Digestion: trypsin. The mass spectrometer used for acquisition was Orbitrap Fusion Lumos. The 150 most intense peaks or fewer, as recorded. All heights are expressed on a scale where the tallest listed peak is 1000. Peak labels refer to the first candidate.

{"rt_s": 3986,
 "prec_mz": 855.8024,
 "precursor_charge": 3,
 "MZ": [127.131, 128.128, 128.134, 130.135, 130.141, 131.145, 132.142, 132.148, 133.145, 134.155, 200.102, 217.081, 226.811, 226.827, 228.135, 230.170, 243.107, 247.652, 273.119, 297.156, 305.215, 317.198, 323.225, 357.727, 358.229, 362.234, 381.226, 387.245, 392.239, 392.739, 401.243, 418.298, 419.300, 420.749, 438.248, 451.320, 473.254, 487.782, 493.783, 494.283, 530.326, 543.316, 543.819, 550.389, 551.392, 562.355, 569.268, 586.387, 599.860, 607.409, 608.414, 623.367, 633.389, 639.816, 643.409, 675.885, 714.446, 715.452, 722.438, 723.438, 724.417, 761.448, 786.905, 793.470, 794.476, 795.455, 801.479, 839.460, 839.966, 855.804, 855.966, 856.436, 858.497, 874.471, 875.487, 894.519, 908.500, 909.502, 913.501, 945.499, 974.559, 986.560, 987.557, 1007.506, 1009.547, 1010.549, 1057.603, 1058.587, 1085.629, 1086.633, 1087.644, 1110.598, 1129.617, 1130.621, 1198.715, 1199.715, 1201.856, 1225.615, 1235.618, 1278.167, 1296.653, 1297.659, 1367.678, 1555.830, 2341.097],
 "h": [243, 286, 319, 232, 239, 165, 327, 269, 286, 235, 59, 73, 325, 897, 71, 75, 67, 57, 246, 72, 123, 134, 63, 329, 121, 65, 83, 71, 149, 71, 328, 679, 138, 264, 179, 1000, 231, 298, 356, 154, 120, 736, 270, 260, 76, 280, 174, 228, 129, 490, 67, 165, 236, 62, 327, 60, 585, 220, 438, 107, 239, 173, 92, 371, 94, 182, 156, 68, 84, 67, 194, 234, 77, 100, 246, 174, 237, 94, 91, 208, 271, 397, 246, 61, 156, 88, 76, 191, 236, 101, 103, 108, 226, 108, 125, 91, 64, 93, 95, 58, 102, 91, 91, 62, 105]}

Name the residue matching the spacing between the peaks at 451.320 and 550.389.
Gap of 99.069 observed, consistent with residue mass 99.068 for valine (V).

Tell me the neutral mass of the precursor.
The m/z less the proton mass (1.00728), all multiplied by 3, is 2564.385 Da.

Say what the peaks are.
127.131 reporter ion
128.128 reporter ion
128.134 reporter ion
130.135 reporter ion
130.141 reporter ion
131.145 reporter ion
132.142 reporter ion
132.148 reporter ion
133.145 reporter ion
134.155 reporter ion
200.102 internal AGA
217.081 internal DT
228.135 internal QV
273.119 internal SGQ
297.156 internal PAGA
305.215 intact tag
418.298 b1
419.300 b1 isotope
451.320 y1
550.389 y2
551.392 y2 isotope
586.387 b3
607.409 y3
608.414 y3 isotope
643.409 b4
714.446 b5
715.452 b5 isotope
722.438 y4
723.438 y4 isotope
793.470 y5
794.476 y5 isotope
801.479 b6
855.804 precursor+++
858.497 b7
908.500 y6
909.502 y6 isotope
986.560 b8
987.557 b8 isotope
1009.547 y7
1010.549 y7 isotope
1085.629 b9
1086.633 b9 isotope
1087.644 b9 2nd isotope
1110.598 y8
1198.715 b10
1199.715 b10 isotope
1225.615 y9
1296.653 y10
1297.659 y10 isotope
1367.678 y11

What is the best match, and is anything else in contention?
[TMTpro]-LPAGASGQVLAADTTDAN[Deamidated]GVK[TMTpro]
Confidence: 99%

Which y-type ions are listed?
y1, y2, y3, y4, y5, y6, y7, y8, y9, y10 and y11.

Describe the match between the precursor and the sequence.
A theoretical m/z of 855.8054 puts the error at -3.5 ppm.

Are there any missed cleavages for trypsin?
No, none.